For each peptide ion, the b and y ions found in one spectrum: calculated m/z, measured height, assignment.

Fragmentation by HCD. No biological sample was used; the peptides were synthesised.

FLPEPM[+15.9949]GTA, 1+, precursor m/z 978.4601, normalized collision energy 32
mz: 191.103 | intensity: 1 | ion: y2
mz: 248.124 | intensity: 1 | ion: y3
mz: 261.160 | intensity: 3 | ion: b2
mz: 358.213 | intensity: 1 | ion: b3
mz: 395.159 | intensity: 3 | ion: y4
mz: 487.255 | intensity: 1 | ion: b4
mz: 492.212 | intensity: 100 | ion: y5
mz: 621.255 | intensity: 1 | ion: y6
mz: 718.308 | intensity: 19 | ion: y7
mz: 731.343 | intensity: 1 | ion: b6
mz: 831.392 | intensity: 1 | ion: y8
mz: 889.412 | intensity: 1 | ion: b8

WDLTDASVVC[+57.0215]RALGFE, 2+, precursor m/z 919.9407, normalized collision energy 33
mz: 148.060 | intensity: 21 | ion: y1
mz: 295.129 | intensity: 17 | ion: y2
mz: 302.114 | intensity: 100 | ion: b2
mz: 352.150 | intensity: 8 | ion: y3
mz: 415.198 | intensity: 23 | ion: b3
mz: 516.245 | intensity: 15 | ion: b4
mz: 687.827 | intensity: 5 | ion: b12^2
mz: 692.373 | intensity: 13 | ion: y6
mz: 702.309 | intensity: 5 | ion: b6
mz: 852.403 | intensity: 54 | ion: y7
mz: 951.472 | intensity: 84 | ion: y8
mz: 1050.540 | intensity: 46 | ion: y9
mz: 1137.572 | intensity: 95 | ion: y10
mz: 1208.609 | intensity: 65 | ion: y11
mz: 1303.610 | intensity: 6 | ion: b11
mz: 1323.636 | intensity: 54 | ion: y12
mz: 1424.684 | intensity: 47 | ion: y13
mz: 1487.731 | intensity: 9 | ion: b13
mz: 1537.768 | intensity: 12 | ion: y14
mz: 1544.753 | intensity: 8 | ion: b14
mz: 1652.795 | intensity: 14 | ion: y15

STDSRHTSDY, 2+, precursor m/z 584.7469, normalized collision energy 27
mz: 182.081 | intensity: 13 | ion: y1
mz: 189.087 | intensity: 10 | ion: b2
mz: 393.180 | intensity: 15 | ion: b7^2
mz: 436.696 | intensity: 20 | ion: b8^2
mz: 494.210 | intensity: 100 | ion: b9^2
mz: 684.306 | intensity: 20 | ion: b6
mz: 980.407 | intensity: 25 | ion: y8

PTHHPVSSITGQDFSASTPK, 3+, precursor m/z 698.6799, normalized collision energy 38
mz: 147.113 | intensity: 49 | ion: y1
mz: 199.108 | intensity: 18 | ion: b2
mz: 244.166 | intensity: 100 | ion: y2
mz: 335.177 | intensity: 25 | ion: b6^2
mz: 336.167 | intensity: 28 | ion: b3
mz: 345.213 | intensity: 19 | ion: y3
mz: 378.693 | intensity: 8 | ion: b7^2
mz: 422.209 | intensity: 19 | ion: b8^2
mz: 432.245 | intensity: 20 | ion: y4
mz: 473.226 | intensity: 94 | ion: b4
mz: 503.282 | intensity: 22 | ion: y5
mz: 590.314 | intensity: 41 | ion: y6
mz: 669.347 | intensity: 23 | ion: b6
mz: 737.383 | intensity: 37 | ion: y7
mz: 756.379 | intensity: 8 | ion: b7
mz: 843.411 | intensity: 38 | ion: b8
mz: 852.410 | intensity: 48 | ion: y8
mz: 956.495 | intensity: 6 | ion: b9
mz: 1037.490 | intensity: 29 | ion: y10
mz: 1138.537 | intensity: 22 | ion: y11

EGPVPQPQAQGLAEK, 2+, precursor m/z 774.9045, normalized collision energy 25
mz: 147.113 | intensity: 2 | ion: y1
mz: 276.155 | intensity: 4 | ion: y2
mz: 284.124 | intensity: 6 | ion: b3
mz: 347.193 | intensity: 3 | ion: y3
mz: 383.193 | intensity: 18 | ion: b4
mz: 471.256 | intensity: 3 | ion: y9^2
mz: 517.298 | intensity: 4 | ion: y5
mz: 583.812 | intensity: 54 | ion: y11^2
mz: 608.304 | intensity: 8 | ion: b6
mz: 681.872 | intensity: 5 | ion: y13^2
mz: 716.394 | intensity: 5 | ion: y7
mz: 941.505 | intensity: 41 | ion: y9
mz: 1032.511 | intensity: 2 | ion: b10
mz: 1166.616 | intensity: 100 | ion: y11

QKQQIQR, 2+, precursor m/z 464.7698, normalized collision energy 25
mz: 175.119 | intensity: 21 | ion: y1
mz: 257.161 | intensity: 2 | ion: b2
mz: 303.178 | intensity: 30 | ion: y2
mz: 336.693 | intensity: 3 | ion: y5^2
mz: 385.219 | intensity: 4 | ion: b3
mz: 400.741 | intensity: 17 | ion: y6^2
mz: 416.262 | intensity: 23 | ion: y3
mz: 544.320 | intensity: 41 | ion: y4
mz: 672.379 | intensity: 100 | ion: y5
mz: 754.421 | intensity: 4 | ion: b6

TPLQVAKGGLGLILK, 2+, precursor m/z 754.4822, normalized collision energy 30
mz: 147.113 | intensity: 36 | ion: y1
mz: 199.108 | intensity: 23 | ion: b2
mz: 260.197 | intensity: 69 | ion: y2
mz: 312.192 | intensity: 28 | ion: b3
mz: 373.281 | intensity: 22 | ion: y3
mz: 398.240 | intensity: 6 | ion: b8^2
mz: 440.250 | intensity: 70 | ion: b4
mz: 486.365 | intensity: 5 | ion: y4
mz: 511.803 | intensity: 5 | ion: b11^2
mz: 534.861 | intensity: 4 | ion: y11^2
mz: 539.319 | intensity: 58 | ion: b5
mz: 543.386 | intensity: 13 | ion: y5
mz: 568.345 | intensity: 49 | ion: b12^2
mz: 598.890 | intensity: 28 | ion: y12^2
mz: 610.356 | intensity: 28 | ion: b6
mz: 624.887 | intensity: 34 | ion: b13^2
mz: 655.432 | intensity: 47 | ion: y13^2
mz: 656.471 | intensity: 4 | ion: y6
mz: 681.429 | intensity: 13 | ion: b14^2
mz: 703.958 | intensity: 66 | ion: y14^2
mz: 713.492 | intensity: 12 | ion: y7
mz: 738.451 | intensity: 18 | ion: b7
mz: 770.513 | intensity: 76 | ion: y8
mz: 795.472 | intensity: 6 | ion: b8
mz: 852.494 | intensity: 5 | ion: b9
mz: 898.608 | intensity: 41 | ion: y9
mz: 965.578 | intensity: 10 | ion: b10
mz: 969.646 | intensity: 100 | ion: y10
mz: 1022.599 | intensity: 9 | ion: b11
mz: 1068.714 | intensity: 64 | ion: y11
mz: 1135.683 | intensity: 29 | ion: b12
mz: 1196.772 | intensity: 26 | ion: y12
mz: 1248.767 | intensity: 31 | ion: b13
mz: 1309.857 | intensity: 15 | ion: y13
mz: 1361.851 | intensity: 10 | ion: b14

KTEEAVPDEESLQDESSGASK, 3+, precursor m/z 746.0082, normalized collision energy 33
mz: 147.113 | intensity: 12 | ion: y1
mz: 225.121 | intensity: 6 | ion: y5^2
mz: 234.145 | intensity: 27 | ion: y2
mz: 305.182 | intensity: 9 | ion: y3
mz: 362.203 | intensity: 23 | ion: y4
mz: 449.235 | intensity: 27 | ion: y5
mz: 454.701 | intensity: 4 | ion: y9^2
mz: 511.243 | intensity: 4 | ion: y10^2
mz: 536.267 | intensity: 39 | ion: y6
mz: 559.272 | intensity: 4 | ion: b5
mz: 608.272 | intensity: 3 | ion: b11^2
mz: 658.341 | intensity: 5 | ion: b6
mz: 665.310 | intensity: 37 | ion: y7
mz: 780.337 | intensity: 100 | ion: y8
mz: 908.396 | intensity: 62 | ion: y9
mz: 1021.480 | intensity: 29 | ion: y10
mz: 1215.538 | intensity: 27 | ion: b11
mz: 1328.622 | intensity: 4 | ion: b12

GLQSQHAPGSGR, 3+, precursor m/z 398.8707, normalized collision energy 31
mz: 171.113 | intensity: 15 | ion: b2
mz: 175.119 | intensity: 13 | ion: y1
mz: 237.127 | intensity: 13 | ion: y5^2
mz: 341.175 | intensity: 12 | ion: y7^2
mz: 376.194 | intensity: 15 | ion: y4
mz: 448.720 | intensity: 14 | ion: y9^2
mz: 473.247 | intensity: 100 | ion: y5
mz: 512.750 | intensity: 10 | ion: y10^2
mz: 544.284 | intensity: 41 | ion: y6
mz: 681.343 | intensity: 20 | ion: y7